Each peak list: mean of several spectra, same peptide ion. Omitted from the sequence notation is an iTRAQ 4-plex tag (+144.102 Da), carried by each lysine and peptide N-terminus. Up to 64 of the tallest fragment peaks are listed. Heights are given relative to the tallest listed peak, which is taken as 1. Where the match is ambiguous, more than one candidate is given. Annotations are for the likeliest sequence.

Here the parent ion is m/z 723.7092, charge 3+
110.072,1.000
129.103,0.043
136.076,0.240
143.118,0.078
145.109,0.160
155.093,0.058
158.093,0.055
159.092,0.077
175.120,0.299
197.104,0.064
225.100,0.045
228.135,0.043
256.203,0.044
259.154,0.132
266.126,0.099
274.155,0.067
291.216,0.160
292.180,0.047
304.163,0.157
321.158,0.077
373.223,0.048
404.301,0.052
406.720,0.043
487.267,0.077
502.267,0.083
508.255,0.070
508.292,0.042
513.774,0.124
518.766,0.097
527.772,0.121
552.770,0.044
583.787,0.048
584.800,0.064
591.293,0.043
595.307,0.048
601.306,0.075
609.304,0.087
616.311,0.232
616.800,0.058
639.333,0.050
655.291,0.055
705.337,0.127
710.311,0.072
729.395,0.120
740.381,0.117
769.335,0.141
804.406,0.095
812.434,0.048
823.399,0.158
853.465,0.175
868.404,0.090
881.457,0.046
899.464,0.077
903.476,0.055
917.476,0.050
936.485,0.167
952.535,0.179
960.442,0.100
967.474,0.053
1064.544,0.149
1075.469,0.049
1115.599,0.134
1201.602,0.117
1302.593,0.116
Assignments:
- 175.120: y(1) +R
- 508.292: y(4) +GLY
- 639.333: y(5) +M
- 740.381: y(6) +T
- 853.465: y(7) +I
- 952.535: y(8) +V
- 1115.599: y(9) +Y
- 274.155: b(1) +E
- 373.223: b(2) +V
- 502.267: b(3) +E
- 616.311: b(4) +N
- 729.395: b(5) +I
- 917.476: b(7) +TS
- 527.772: b(8)^2 +H
- 609.304: b(9)^2 +Y
- 158.093: y(1)-NH3
- 321.158: y(2)-NH3
- 812.434: b(6)-H2O
- 899.464: b(7)-H2O
- 518.766: b(8)-H2O^2
- 197.104: SH-CO internal
- 225.100: SH internal
- 228.135: NI internal
- 110.072: imm(H)
- 136.076: imm(Y)
- 145.109: cleaved tag
Peptide call: EVENITSHYVITMGLYR
Assignment confidence: very high, 99%
Other possibilities: nothing close
Modifications: only the fixed ones; Calculated mass: 2168.1058 Da; Protein's organism: Plasmodium falciparum

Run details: In terms of species, the sample is from Plasmodium falciparum. Fragmentation was done with HCD.